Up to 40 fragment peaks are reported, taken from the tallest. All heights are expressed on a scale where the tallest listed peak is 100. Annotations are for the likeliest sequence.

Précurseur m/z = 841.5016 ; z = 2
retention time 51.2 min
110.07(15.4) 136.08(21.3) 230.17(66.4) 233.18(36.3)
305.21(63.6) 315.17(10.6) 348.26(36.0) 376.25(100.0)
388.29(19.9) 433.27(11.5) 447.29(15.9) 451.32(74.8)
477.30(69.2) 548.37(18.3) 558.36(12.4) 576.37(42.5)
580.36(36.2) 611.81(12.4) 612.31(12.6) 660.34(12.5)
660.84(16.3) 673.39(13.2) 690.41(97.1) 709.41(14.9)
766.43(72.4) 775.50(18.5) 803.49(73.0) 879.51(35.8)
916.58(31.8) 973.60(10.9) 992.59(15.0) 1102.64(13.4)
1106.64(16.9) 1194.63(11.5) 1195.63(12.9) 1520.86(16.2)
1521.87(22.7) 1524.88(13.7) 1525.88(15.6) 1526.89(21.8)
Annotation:
mz,ion
305.21,whole tag
315.17,internal TVN
348.26,a1
376.25,b1
451.32,y1
477.30,b2
548.37,a3
558.36,b3-H2O
576.37,b3
580.36,y2
690.41,b4
709.41,y3
766.43,y4
775.50,a5
803.49,b5
879.51,y5
916.58,b6
973.60,b7
992.59,y6
1102.64,b8
1106.64,y7
Suggested sequence: (+304.21)-ATVNLLGEEK(+304.21)
Chance of being right: 99%
Chemical formula: C62[13C]14H130N14[15N]4O23 | Theoretical neutral mass: 1680.9907 Da | Error: -1.2 ppm | Intensity explained: 70% | Backbone bonds with an ion: 9 of 9 | Organism: Homo sapiens | Order not shown by the fragments: none

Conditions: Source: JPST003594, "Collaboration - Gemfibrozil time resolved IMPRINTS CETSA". The specimen is from Homo sapiens. Proteins were subjected to digestion with trypsin. Fragment spectra were generated by HCD and measured on Q Exactive.